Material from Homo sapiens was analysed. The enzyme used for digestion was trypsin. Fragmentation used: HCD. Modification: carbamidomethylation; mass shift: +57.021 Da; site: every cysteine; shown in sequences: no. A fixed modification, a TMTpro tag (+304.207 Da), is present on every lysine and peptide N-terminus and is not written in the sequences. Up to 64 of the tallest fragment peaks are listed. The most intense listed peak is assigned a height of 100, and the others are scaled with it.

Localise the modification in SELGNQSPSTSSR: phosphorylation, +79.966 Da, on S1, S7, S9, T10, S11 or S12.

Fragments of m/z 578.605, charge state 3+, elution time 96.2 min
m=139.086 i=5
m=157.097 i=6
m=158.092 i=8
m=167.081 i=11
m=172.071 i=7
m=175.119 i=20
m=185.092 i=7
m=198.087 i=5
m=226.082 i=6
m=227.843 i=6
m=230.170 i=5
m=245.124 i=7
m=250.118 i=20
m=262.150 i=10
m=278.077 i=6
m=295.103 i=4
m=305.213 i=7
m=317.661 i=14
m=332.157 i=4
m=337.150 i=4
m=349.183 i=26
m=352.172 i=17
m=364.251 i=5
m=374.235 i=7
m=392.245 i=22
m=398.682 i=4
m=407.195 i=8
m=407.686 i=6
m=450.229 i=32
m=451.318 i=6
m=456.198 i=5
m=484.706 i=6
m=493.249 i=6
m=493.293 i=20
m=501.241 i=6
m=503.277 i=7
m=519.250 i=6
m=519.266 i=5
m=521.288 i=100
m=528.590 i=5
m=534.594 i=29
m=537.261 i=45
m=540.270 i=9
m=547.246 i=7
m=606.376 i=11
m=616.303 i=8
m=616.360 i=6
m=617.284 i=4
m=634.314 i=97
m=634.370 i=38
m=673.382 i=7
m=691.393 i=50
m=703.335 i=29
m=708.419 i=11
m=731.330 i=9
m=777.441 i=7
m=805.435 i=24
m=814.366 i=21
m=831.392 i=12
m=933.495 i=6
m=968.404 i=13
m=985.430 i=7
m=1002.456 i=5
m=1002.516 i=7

Agreement with y6(2+) at 317.661, y5 at 537.261 and y6 at 634.314 is found for S7 but not for S9. Compatible with y4 at 450.229, y5 at 537.261 and y6 at 634.314: S7. Not compatible: T10. The fragment evidence, y4 at 450.229, y5 at 537.261 and y6 at 634.314, agrees with S7 but not with S11. The site of modification is S7; the peptide is SELGNQS[Phospho]PSTSSR.

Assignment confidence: confident
Fragment assignments: y1 = 175.119, y2 = 262.150, y3 = 349.183, y4 = 450.229, y5 = 537.261, y6 = 634.314, y6(2+) = 317.661, b1 = 392.245, b2 = 521.288, b3 = 634.370, b4 = 691.393, b5 = 805.435, b6 = 933.495, y1-NH3 = 158.092, y2-NH3 = 245.124, y3-NH3 = 332.157, y5-H2O = 519.250, y6-H2O = 616.303, y6-NH3 = 617.284, y7-H3PO4 = 703.335, y7-H3PO4(2+) = 352.172, y8-H3PO4 = 831.392, y10-H3PO4 = 1002.456, b2-H2O = 503.277, b3-H2O = 616.360, b4-H2O = 673.382, b7-H3PO4 = 1002.516, a1 = 364.251, a2 = 493.293, a3 = 606.376, a5 = 777.441, PS-CO internal = 157.097, PS-H2O internal = 167.081, GN internal = 172.071, PS internal = 185.092, cleaved tag = 305.213